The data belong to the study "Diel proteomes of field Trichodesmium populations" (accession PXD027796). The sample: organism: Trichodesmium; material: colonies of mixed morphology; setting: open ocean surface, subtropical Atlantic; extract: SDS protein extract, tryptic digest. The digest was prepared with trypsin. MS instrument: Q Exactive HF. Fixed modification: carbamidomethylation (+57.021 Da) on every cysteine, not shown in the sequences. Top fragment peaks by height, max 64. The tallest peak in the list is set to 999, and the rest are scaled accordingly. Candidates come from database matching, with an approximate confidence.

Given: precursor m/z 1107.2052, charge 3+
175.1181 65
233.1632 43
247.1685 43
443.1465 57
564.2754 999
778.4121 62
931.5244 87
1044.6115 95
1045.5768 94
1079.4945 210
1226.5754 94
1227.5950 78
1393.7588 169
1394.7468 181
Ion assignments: y1 = 175.1181, y4 = 564.2754, y6 = 778.4121, y9 = 1079.4945, y10 = 1226.5754, b9 = 931.5244, b10 = 1044.6115
Plausible peptides:
1) KGLYALVDAIIDSQEYNEAFGEDTIPYER (good)